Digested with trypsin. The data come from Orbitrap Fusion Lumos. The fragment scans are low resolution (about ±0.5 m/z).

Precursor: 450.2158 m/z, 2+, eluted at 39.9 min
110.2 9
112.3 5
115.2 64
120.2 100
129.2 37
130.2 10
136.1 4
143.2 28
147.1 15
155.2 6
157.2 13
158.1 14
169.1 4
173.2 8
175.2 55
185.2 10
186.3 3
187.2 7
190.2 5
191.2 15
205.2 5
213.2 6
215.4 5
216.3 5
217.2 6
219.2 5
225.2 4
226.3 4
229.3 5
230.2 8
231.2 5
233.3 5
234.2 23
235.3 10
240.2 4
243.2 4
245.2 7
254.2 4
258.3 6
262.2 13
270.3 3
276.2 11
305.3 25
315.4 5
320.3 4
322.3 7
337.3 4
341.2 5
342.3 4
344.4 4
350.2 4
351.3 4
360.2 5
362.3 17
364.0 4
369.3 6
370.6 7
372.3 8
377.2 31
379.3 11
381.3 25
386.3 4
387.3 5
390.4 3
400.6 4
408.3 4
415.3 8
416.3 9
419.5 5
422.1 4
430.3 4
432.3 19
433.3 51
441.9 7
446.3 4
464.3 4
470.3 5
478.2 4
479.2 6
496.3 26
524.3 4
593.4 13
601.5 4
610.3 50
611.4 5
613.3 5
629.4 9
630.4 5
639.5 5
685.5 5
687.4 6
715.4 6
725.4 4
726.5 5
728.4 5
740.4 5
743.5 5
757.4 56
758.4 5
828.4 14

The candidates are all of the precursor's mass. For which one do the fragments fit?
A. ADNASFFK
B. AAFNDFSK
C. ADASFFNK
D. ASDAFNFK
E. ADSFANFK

AAFNDFSK, option B. b and y ions that find a matching peak: 4 for A, 10 for B, 6 for C, 3 for D and 6 for E.

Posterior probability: 99%
Assigned peaks:
* 115.2 = a(2)
* 120.2 = imm. F
* 129.2 = y(1)-18
* 143.2 = b(2)
* 147.1 = y(1)
* 217.2 = y(2)-17
* 234.2 = y(2)
* 262.2 = a(3)
* 379.3 = y(6)^2
* 381.3 = y(3)
* 387.3 = b(4)-17
* 478.2 = y(4)-18
* 479.2 = y(4)-17
* 496.3 = y(4)
* 593.4 = y(5)-17
* 610.3 = y(5)
* 611.4 = y(5) isotope
* 757.4 = y(6)
* 758.4 = y(6) isotope
* 828.4 = y(7)